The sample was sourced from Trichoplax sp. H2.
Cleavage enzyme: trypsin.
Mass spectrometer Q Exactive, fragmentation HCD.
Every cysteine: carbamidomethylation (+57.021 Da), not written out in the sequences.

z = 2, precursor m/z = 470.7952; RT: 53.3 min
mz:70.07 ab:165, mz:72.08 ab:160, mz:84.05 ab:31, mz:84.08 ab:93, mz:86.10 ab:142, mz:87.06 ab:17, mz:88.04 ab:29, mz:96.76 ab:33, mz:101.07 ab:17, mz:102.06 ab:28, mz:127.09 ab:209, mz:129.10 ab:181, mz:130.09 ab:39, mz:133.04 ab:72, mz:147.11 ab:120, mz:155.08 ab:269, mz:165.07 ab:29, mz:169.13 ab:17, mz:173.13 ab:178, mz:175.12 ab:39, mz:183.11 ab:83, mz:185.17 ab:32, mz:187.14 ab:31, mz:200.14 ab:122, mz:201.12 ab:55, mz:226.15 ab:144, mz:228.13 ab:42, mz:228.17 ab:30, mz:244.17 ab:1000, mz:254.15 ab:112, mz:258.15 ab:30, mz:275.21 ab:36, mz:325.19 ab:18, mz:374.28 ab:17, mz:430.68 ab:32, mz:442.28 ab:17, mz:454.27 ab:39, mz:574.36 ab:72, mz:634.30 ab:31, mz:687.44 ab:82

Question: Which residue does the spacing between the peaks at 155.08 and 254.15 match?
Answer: With a residue mass of 99.07, valine (V) matches the gap of 99.07.

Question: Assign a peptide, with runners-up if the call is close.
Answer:
  GPVIAEVKK (very high)

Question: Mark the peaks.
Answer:
m/z 70.07: imm(P)
m/z 72.08: imm(V)
m/z 84.05: imm(E-H2O)
m/z 84.08: imm(K-NH3)
m/z 86.10: imm(L/I)
m/z 102.06: imm(E)
m/z 127.09: a2
m/z 129.10: y1-H2O
m/z 130.09: y1-NH3
m/z 147.11: y1
m/z 155.08: b2
m/z 226.15: a3
m/z 228.17: internal VK
m/z 254.15: b3
m/z 275.21: y2
m/z 374.28: y3
m/z 442.28: y8++
m/z 574.36: y5
m/z 687.44: y6

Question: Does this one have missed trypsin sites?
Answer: It contains 1, located after K8.

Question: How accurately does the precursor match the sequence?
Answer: m/z (calc) = 470.7949; error = +0.6 ppm.